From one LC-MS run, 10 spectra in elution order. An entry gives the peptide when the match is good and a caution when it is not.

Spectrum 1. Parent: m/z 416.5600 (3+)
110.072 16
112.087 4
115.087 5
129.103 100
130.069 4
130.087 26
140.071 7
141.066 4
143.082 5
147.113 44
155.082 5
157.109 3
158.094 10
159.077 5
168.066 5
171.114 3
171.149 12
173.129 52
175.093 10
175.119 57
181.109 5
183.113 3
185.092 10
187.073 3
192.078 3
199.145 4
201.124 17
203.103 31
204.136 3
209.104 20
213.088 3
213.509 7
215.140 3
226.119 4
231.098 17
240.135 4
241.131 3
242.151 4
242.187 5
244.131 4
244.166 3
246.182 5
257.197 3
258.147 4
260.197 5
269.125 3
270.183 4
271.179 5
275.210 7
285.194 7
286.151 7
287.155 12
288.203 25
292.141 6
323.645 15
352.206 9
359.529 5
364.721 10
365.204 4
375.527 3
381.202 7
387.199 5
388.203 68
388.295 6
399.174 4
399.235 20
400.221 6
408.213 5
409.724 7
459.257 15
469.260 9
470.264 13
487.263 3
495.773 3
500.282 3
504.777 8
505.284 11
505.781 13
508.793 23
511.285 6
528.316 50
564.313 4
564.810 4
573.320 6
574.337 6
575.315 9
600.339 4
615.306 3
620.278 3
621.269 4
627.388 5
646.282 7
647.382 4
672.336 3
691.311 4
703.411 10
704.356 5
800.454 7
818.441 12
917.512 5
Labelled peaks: 147.113 = y1 | 275.210 = y2 | 575.315 = y5 | 703.411 = y6 | 352.206 = y6++ | 818.441 = y7 | 409.724 = y7++ | 917.512 = y8 | 459.257 = y8++ | 508.793 = y9++ | 573.320 = y10++ | 231.098 = b2 | 129.103 = y1-H2O | 130.087 = y1-NH3 | 257.197 = y2-H2O | 500.282 = y9-NH3++ | 564.313 = y10-H2O++ | 213.088 = b2-H2O | 203.103 = a2 | 564.810 = y10-H2O++ isotope
Match: TEVVDKDGQKK picked at isotope +1
Confidence in the match: confident, 99%
Elemental formula: C52H91N15O20 | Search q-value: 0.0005

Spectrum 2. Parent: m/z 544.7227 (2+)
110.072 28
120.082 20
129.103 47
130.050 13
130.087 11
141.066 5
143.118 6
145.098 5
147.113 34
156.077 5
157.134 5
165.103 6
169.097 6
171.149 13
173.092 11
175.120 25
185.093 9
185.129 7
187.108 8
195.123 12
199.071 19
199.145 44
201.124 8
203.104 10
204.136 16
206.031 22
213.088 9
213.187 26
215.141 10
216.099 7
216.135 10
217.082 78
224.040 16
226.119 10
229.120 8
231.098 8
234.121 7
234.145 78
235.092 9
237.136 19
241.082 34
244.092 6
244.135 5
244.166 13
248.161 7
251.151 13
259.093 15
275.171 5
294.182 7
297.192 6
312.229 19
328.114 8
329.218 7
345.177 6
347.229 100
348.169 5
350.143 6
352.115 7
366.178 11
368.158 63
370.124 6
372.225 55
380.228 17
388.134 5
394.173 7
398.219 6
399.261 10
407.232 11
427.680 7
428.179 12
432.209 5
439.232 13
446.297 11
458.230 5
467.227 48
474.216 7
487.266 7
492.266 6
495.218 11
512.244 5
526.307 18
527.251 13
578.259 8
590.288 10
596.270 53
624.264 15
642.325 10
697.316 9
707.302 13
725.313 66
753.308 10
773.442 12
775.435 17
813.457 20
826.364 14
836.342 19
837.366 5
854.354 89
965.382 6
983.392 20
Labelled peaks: 235.092 = y2 | 231.098 = b2 | 368.158 = b3 | 467.227 = b4 | 596.270 = b5 | 725.313 = b6 | 854.354 = b7 | 427.680 = b7++ | 983.392 = b8 | 217.082 = y2-H2O | 213.088 = b2-H2O | 350.143 = b3-H2O | 578.259 = b5-H2O | 707.302 = b6-H2O | 836.342 = b7-H2O | 965.382 = b8-H2O | 203.104 = a2 | 439.232 = a4 | 697.316 = a6 | 826.364 = a7 | 348.169 = internal-EHV-H2O | 366.178 = internal-EHV | 370.124 = internal-EEE-H2O | 388.134 = internal-EEE | 495.218 = internal-EHVE | 110.072 = immonium H
Match: TEHVEEEES
Confidence in the match: confident, 99%
Elemental formula: C43H65N11O22 | Precursor mass error: +0.3 ppm | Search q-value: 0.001 | Specificity: one end was not made by the enzyme

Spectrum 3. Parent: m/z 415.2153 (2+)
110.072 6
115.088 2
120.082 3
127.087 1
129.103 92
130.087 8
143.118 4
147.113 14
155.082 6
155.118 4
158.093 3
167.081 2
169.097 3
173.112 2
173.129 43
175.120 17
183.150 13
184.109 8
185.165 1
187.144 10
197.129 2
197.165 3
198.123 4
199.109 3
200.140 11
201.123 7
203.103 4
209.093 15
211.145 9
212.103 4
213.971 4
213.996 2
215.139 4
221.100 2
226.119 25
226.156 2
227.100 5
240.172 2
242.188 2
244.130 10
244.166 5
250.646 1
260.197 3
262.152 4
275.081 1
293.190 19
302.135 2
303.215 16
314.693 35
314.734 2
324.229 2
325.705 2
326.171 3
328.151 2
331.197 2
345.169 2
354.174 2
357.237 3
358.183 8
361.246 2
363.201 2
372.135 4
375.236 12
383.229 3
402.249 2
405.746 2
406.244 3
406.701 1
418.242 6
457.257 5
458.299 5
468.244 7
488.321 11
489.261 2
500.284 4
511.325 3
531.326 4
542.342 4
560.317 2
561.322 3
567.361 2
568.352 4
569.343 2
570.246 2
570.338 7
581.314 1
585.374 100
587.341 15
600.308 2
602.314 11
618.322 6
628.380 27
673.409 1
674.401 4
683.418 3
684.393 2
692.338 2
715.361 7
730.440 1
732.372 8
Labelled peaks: 147.113 = y1 | 260.197 = y2 | 361.246 = y3 | 458.299 = y4 | 732.372 = y6 | 212.103 = b2 | 372.135 = b3 | 129.103 = y1-H2O | 130.087 = y1-NH3 | 242.188 = y2-H2O | 184.109 = a2 | 406.701 = precursor-NH3++
Match: PNC[Carbamidomethyl]PTLK
Confidence in the match: probable, 85%
Other candidates: none of these [unlikely, 15%]
Elemental formula: C35H60N10O11S | Precursor mass error: -0.4 ppm | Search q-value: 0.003 | Specificity: one end was not made by the enzyme

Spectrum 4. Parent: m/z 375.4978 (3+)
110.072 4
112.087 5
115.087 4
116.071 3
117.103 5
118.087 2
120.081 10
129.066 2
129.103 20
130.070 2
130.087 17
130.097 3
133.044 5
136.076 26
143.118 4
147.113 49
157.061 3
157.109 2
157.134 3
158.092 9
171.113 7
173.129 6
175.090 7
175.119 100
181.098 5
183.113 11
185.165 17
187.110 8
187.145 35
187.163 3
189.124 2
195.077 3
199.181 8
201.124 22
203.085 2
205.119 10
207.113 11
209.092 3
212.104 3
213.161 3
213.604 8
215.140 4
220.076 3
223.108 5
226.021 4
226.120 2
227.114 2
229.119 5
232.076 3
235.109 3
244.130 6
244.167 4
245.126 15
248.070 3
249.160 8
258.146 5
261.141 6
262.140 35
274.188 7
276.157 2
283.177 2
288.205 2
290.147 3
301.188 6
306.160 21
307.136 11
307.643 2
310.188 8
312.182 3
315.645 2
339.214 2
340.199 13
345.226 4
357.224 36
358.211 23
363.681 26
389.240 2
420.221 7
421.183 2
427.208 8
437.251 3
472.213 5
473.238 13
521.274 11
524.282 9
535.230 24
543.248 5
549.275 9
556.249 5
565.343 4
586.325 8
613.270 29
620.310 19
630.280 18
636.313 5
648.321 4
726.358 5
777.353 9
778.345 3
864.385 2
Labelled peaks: 175.119 = y1 | 312.182 = y2 | 472.213 = y3 | 543.248 = y4 | 630.280 = y5 | 315.645 = y5++ | 777.353 = y6 | 864.385 = y7 | 157.109 = y1-H2O | 158.092 = y1-NH3 | 307.136 = y5-NH3++ | 110.072 = immonium H | 112.087 = immonium R-NH3 | 120.081 = immonium F | 133.044 = immonium C(cam)
Match: VC[Carbamidomethyl]SFSAC[Carbamidomethyl]HR picked at isotope +1
Confidence in the match: confident, 99%
Elemental formula: C45H70N16O14S2 | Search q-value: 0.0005

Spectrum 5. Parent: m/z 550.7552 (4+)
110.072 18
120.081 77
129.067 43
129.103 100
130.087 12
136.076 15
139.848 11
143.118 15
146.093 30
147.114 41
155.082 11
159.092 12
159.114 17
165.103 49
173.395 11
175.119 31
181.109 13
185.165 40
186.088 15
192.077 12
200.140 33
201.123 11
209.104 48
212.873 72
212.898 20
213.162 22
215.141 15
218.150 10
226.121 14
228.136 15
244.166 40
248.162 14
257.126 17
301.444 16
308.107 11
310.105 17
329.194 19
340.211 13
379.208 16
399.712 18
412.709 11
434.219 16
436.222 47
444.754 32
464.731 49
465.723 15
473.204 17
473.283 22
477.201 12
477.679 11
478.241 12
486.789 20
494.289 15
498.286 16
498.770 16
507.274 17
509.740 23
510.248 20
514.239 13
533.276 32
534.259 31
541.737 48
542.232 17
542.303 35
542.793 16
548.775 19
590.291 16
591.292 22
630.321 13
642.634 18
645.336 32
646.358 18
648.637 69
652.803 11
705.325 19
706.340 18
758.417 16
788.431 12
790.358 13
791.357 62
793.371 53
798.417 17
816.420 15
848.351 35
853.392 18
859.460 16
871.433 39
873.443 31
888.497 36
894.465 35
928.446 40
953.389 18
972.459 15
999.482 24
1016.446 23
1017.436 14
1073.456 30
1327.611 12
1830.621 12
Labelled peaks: no assignments
Match: not identified

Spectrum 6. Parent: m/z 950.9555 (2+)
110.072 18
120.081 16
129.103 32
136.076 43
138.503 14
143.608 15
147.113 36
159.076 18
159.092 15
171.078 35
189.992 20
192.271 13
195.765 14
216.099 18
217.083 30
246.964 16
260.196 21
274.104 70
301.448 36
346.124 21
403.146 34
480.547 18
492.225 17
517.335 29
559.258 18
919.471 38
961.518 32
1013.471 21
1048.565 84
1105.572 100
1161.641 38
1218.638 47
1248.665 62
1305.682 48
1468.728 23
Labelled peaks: 147.113 = y1 | 260.196 = y2 | 517.335 = y5 | 961.518 = y9 | 1048.565 = y10 | 1161.641 = y11 | 1248.665 = y12 | 274.104 = b2 | 403.146 = b3 | 129.103 = y1-H2O | 159.076 = internal-SA | 217.083 = internal-ES | 346.124 = internal-DET | 136.076 = immonium Y
Match: TD[Carbamidomethyl]ESYSLSVDETSAVLK
Confidence in the match: unlikely, 25%
Other candidates: [Carbamidomethyl]-TDESYSLSVDETSAVLK [unlikely, 20%]; TDESYSLSVD[Carbamidomethyl]ETSAVLK [unlikely, 10%]; TDESYSLSVDE[Carbamidomethyl]TSAVLK [unlikely, 10%]; none of these [unlikely, 35%]

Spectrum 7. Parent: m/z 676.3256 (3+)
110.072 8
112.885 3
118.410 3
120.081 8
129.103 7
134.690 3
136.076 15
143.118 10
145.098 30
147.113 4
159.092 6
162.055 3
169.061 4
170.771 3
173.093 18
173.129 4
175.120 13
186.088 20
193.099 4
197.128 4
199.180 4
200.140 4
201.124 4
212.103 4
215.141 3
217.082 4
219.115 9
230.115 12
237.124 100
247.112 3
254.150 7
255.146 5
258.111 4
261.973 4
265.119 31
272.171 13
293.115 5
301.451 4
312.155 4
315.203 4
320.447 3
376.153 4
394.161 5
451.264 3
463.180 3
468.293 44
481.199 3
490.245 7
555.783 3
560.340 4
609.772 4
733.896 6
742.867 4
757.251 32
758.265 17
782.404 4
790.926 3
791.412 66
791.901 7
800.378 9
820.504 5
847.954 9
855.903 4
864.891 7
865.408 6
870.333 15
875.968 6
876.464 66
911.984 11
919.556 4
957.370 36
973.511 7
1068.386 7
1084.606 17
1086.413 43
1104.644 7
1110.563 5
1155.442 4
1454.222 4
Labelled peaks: 175.120 = y1 | 490.245 = y3 | 973.511 = y8 | 1110.563 = y9 | 555.783 = y9++ | 742.867 = y12++ | 800.378 = y13++ | 864.891 = y14++ | 186.088 = b2 | 855.903 = y14-H2O++ | 169.061 = b2-NH3 | 110.072 = immonium H | 159.092 = immonium W
Match: ANIEDSTWHGEALLPW[Dioxidation]R
Confidence in the match: unlikely, 35%
Other candidates: none of these [likely, 65%]

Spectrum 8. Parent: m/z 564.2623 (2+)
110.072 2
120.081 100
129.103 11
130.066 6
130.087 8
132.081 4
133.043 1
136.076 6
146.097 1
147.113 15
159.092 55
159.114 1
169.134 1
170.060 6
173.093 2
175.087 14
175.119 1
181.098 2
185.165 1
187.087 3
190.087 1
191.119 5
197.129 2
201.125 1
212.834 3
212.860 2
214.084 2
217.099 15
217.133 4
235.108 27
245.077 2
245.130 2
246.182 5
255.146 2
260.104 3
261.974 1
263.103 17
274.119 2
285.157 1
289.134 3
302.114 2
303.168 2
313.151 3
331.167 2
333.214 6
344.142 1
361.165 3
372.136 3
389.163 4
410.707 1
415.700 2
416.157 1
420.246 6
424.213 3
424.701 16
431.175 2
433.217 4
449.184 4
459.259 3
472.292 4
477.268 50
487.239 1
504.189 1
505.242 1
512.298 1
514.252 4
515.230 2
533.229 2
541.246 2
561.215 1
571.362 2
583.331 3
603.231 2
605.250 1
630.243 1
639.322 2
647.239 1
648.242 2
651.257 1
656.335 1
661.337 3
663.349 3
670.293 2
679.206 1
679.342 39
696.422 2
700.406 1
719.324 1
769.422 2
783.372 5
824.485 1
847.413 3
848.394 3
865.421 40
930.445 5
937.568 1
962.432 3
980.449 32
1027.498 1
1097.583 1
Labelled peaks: 147.113 = y1 | 246.182 = y2 | 333.214 = y3 | 420.246 = y4 | 477.268 = y5 | 679.342 = y6 | 865.421 = y7 | 433.217 = y7++ | 980.449 = y8 | 263.103 = b2 | 449.184 = b3 | 651.257 = b4 | 129.103 = y1-H2O | 130.087 = y1-NH3 | 459.259 = y5-H2O | 661.337 = y6-H2O | 331.167 = y6-H2O++ | 847.413 = y7-H2O | 848.394 = y7-NH3 | 424.213 = y7-H2O++ | 424.701 = y7-NH3++ | 962.432 = y8-H2O | 431.175 = b3-H2O | 235.108 = a2 | 260.104 = internal-W[Oxidation]G | 274.119 = internal-DW-CO | 302.114 = internal-DW | 361.165 = internal-WW[Oxidation]-CO | 389.163 = internal-WW[Oxidation] | 504.189 = internal-DWW[Oxidation] | 120.081 = immonium F | 159.092 = immonium W
Match: FDWW[Oxidation]GSSVK
Confidence in the match: likely, 75%
Other candidates: none of these [unlikely, 25%]

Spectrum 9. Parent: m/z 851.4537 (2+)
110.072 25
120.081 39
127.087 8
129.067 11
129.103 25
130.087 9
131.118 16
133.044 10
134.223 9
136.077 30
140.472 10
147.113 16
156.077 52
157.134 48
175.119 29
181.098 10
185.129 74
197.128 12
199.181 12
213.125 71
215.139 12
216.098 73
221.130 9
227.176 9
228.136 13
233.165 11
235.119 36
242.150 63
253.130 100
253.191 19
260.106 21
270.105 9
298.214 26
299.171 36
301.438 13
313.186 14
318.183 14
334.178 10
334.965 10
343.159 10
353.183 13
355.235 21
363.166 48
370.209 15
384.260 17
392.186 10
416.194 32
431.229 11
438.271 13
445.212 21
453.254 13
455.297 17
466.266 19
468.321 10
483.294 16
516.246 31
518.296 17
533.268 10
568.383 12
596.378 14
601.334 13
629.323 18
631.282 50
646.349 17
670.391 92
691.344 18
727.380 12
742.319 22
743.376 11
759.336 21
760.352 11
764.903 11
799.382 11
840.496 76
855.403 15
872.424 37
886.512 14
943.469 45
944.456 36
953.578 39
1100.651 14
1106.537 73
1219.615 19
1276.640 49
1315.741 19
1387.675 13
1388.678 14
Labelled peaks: 156.077 = y1 | 253.130 = y2 | 416.194 = y3 | 631.282 = y5 | 759.336 = y6 | 872.424 = y7 | 943.469 = y8 | 1106.537 = y9 | 1219.615 = y10 | 1276.640 = y11 | 185.129 = b2 | 298.214 = b3 | 483.294 = b5 | 596.378 = b6 | 235.119 = y2-H2O | 742.319 = y6-NH3 | 855.403 = y7-NH3 | 1387.675 = y12-NH3 | 466.266 = b5-NH3 | 157.134 = a2 | 455.297 = a5 | 568.383 = a6 | 299.171 = internal-LQG | 313.186 = internal-ALQ | 334.178 = internal-GLY | 355.235 = internal-LLQ | 110.072 = immonium H | 136.077 = immonium Y | 1388.678 = y12-NH3 isotope
Match: ALLQGLYALQSQYPH
Confidence in the match: confident, 99%
Elemental formula: C79H120N20O22 | Precursor mass error: +2.5 ppm | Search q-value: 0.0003 | Specificity: one end was not made by the enzyme

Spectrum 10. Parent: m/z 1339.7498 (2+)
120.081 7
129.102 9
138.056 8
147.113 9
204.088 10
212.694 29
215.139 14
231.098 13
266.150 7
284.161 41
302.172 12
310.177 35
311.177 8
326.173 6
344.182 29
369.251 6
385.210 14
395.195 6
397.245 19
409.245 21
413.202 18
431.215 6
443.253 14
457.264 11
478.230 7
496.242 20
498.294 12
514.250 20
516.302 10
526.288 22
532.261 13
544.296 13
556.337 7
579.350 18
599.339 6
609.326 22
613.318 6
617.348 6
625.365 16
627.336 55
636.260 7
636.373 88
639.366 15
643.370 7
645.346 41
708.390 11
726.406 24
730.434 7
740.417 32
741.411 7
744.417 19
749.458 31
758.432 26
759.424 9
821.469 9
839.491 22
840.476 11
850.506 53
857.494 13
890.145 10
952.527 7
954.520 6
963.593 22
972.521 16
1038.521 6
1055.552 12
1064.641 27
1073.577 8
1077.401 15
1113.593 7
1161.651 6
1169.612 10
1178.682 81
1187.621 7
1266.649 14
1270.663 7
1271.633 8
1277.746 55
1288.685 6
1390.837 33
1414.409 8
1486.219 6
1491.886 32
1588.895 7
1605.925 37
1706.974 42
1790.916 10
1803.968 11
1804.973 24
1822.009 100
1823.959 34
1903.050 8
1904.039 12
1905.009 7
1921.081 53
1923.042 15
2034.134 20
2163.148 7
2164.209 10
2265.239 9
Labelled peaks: 147.113 = y1 | 310.177 = y2 | 409.245 = y3 | 579.350 = y5 | 636.373 = y6 | 749.458 = y7 | 850.506 = y8 | 963.593 = y9 | 1064.641 = y10 | 1178.682 = y11 | 1277.746 = y12 | 1390.837 = y13 | 1491.886 = y14 | 1605.925 = y15 | 1706.974 = y16 | 1822.009 = y17 | 1921.081 = y18 | 2034.134 = y19 | 215.139 = b2 | 302.172 = b3 | 516.302 = b5 | 645.346 = b6 | 758.432 = b7 | 857.494 = b8 | 972.521 = b9 | 1073.577 = b10 | 1187.621 = b11 | 1288.685 = b12 | 129.102 = y1-H2O | 1161.651 = y11-NH3 | 1588.895 = y15-NH3 | 1803.968 = y17-H2O | 1804.973 = y17-NH3 | 1903.050 = y18-H2O | 1904.039 = y18-NH3 | 952.527 = y18-NH3++ | 284.161 = b3-H2O | 397.245 = b4-H2O | 498.294 = b5-H2O | 627.336 = b6-H2O | 740.417 = b7-H2O | 839.491 = b8-H2O | 954.520 = b9-H2O | 1055.552 = b10-H2O | 1169.612 = b11-H2O | 1270.663 = b12-H2O | 1271.633 = b12-NH3 | 617.348 = a6 | 730.434 = a7 | 231.098 = internal-TE | 326.173 = internal-ITE-H2O | 344.182 = internal-ITE | 431.215 = internal-SITE | 443.253 = internal-TELV | 457.264 = internal-ITEL
Match: ITSITELVDTNTLVNTLTLGGLVYK
Confidence in the match: likely, 75%
Other candidates: none of these [unlikely, 25%]

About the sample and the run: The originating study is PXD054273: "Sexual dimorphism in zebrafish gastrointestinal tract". The sample comes from Danio rerio. Experimental condition: material: gastrointestinal tract. Enzyme: trypsin. Note that the data were acquired on Q Exactive HF with HCD fragmentation.